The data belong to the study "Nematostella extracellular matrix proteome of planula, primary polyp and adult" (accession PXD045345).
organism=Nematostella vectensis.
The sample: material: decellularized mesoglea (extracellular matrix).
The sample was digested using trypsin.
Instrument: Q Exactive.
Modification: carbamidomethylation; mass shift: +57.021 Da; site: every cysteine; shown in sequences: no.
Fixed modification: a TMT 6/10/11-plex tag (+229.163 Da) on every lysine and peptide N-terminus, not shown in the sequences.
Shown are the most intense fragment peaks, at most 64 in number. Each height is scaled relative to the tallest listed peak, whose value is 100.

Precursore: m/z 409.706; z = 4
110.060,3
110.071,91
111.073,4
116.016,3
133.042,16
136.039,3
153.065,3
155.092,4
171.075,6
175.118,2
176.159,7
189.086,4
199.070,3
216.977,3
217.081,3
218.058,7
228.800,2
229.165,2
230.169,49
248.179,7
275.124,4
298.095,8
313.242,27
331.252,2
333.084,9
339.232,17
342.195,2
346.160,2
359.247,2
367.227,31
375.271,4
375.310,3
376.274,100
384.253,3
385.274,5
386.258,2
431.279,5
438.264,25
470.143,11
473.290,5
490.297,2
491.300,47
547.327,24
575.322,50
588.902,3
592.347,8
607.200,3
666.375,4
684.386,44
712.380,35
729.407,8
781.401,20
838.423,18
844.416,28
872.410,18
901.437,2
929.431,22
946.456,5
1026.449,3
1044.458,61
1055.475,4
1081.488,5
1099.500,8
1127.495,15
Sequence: HAHHCGDTDK, 99%
Modified residues: only the fixed ones; Formula: C62[13C]8H108N20[15N]2O21S; Monoisotopic mass: 1634.7989 Da; Protein match: Exocyst complex component 5 (NEMVEDRAFT_v1g246570, A7SPG2); Residues: 202-211
Fragment assignments:
mz,ion
110.071,immonium H
111.073,immonium H isotope
133.042,immonium C(cam)
189.086,int. DT-CO
199.070,int. DT-H2O
217.081,int. DT
218.058,int. CG
230.169,intact tag
275.124,int. HH
298.095,int. HC
333.084,int. CGD
339.232,a1
346.160,int. AHH
359.247,y1-NH3
367.227,b1
376.274,y1
438.264,b2
470.143,int. HCGD
473.290,y2-H2O
491.300,y2
547.327,a3
575.322,b3
592.347,y3
684.386,a4
712.380,b4
844.416,a5
872.410,b5
901.437,a6
929.431,b6
1026.449,b7-H2O
1044.458,b7
1127.495,b8-H2O